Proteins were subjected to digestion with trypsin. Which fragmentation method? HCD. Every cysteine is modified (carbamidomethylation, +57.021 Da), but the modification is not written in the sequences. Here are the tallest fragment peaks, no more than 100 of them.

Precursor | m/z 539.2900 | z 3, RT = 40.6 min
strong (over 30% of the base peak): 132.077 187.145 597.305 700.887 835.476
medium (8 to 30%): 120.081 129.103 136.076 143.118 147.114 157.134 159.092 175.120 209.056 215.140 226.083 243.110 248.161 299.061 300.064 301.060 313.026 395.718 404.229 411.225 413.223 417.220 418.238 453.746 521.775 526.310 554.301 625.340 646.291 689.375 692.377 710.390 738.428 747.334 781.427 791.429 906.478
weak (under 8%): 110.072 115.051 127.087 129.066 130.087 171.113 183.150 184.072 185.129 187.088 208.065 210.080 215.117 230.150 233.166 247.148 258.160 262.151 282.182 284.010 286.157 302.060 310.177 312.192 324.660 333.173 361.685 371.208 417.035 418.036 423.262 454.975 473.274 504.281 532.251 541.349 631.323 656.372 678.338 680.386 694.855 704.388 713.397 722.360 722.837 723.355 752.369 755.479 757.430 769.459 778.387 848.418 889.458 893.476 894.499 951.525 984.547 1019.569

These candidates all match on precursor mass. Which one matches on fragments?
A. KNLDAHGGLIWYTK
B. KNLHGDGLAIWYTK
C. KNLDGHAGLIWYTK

KNLHGDGLAIWYTK (B).

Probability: 0.99
Ion assignments:
110.07 Imm-H
129.10 y1-H2O
130.09 y1-NH3
136.08 Imm-Y
147.11 y1
159.09 Imm-W
230.15 y2-H2O
247.15 b4++
248.16 y2
324.66 b6-NH3++
333.17 b6++
361.69 b7++
371.21 int(AIW)
411.23 y3
453.75 b9++
597.31 y4
692.38 y5-H2O
710.39 y5
722.36 b7
781.43 y6
889.46 b9-NH3
906.48 b9
951.53 y8
1019.57 b10